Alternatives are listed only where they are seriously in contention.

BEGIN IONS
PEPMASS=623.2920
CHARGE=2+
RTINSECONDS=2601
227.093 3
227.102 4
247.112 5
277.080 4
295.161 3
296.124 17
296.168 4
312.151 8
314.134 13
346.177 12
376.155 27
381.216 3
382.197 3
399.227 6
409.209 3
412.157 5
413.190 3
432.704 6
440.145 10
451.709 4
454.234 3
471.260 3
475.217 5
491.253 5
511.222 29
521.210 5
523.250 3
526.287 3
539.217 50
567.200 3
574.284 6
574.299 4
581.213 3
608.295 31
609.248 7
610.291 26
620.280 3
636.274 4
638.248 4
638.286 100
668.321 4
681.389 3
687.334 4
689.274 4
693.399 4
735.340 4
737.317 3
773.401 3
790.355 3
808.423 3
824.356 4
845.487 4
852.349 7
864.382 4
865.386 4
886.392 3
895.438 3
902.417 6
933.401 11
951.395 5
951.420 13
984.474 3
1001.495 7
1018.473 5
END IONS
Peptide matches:
1. VM[Oxidation]EYVPESLY | 99%
Mods: oxidation on M2
Elemental formula: C57H84N10O19S
Backbone bonds with an ion: 7 of 9
Residues the ladder does not order: V1-M2, L9-Y10
Ion assignments:
m/z 227.102: internal-PE
m/z 247.112: b2
m/z 296.124: internal-PES-18
m/z 314.134: internal-PES
m/z 376.155: b3
m/z 382.197: y3
m/z 475.217: b4-64
m/z 511.222: a4
m/z 521.210: b4-18
m/z 539.217: b4
m/z 574.284: b5-64
m/z 608.295: y5
m/z 610.291: a5
m/z 620.280: b5-18
m/z 638.286: b5
m/z 735.340: b6
m/z 864.382: b7
m/z 933.401: b8-18
m/z 951.420: b8

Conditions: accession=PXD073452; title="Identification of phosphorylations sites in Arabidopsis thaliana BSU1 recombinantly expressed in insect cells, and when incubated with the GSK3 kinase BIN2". The sample was taken from Arabidopsis thaliana. The study maps in vitro phosphorylation sites of the Arabidopsis phosphatase BSU1 (Kelch domain, phosphatase domain and full-length protein) expressed in baculovirus-infected insect cells. The proteins were analysed alone (control) or after incubation with the GSK3 kinase BIN2 expressed in E. coli, with ATP and MgCl2. The peptides result from digestion with chymotrypsin.